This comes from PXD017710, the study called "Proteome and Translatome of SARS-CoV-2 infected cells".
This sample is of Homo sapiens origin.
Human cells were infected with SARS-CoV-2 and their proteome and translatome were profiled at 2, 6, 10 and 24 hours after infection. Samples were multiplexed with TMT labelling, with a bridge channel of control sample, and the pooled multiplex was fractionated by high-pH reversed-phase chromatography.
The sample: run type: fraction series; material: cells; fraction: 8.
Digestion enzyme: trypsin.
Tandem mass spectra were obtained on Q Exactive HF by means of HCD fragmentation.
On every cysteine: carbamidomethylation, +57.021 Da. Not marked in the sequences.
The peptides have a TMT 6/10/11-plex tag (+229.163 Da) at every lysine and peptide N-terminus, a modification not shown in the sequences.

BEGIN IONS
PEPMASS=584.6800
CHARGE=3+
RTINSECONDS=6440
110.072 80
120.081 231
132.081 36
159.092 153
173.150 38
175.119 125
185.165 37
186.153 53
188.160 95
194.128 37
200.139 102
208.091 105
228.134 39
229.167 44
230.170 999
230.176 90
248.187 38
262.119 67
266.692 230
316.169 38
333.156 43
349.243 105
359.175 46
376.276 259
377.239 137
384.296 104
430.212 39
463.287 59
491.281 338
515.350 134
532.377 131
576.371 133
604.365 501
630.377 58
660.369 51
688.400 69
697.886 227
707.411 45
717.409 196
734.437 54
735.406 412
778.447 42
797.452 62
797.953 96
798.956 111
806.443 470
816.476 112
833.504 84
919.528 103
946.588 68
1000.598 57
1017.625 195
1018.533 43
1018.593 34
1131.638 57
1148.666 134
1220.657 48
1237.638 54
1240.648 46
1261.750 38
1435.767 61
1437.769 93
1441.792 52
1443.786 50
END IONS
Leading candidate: FNLMAIVSDRK
Confidence in the match: secure
PTMs: only the fixed ones | Calculated mass: 1751.0170 Da | Matched intensity: 70% | Bond coverage: 9 of 10 | Organism: Homo sapiens | Measured neutral mass: 1751.018 Da | Residues the ladder does not order: S8-D9
Assigned peaks: Imm-F at 120.08 | int(NL-CO) at 200.14 | int(NL) at 228.13 | intact tag at 230.17 | y2(2+) at 266.69 | int(LMA) at 316.17 | a1 at 349.24 | int(NLM) at 359.18 | y1 at 376.28 | b1 at 377.24 | int(NLMA) at 430.21 | a2 at 463.29 | b2 at 491.28 | y2-NH3 at 515.35 | y2 at 532.38 | a3 at 576.37 | b3 at 604.37 | y3-NH3 at 630.38 | y10(2+) at 688.40 | a4 at 707.41 | y4 at 734.44 | b4 at 735.41 | a5 at 778.45 | b5 at 806.44 | y5-NH3 at 816.48 | y5 at 833.50 | b6 at 919.53 | y6 at 946.59 | y7 at 1017.63 | b7 at 1018.59 | y8-NH3 at 1131.64 | y8 at 1148.67 | b9 at 1220.66 | y9 at 1261.75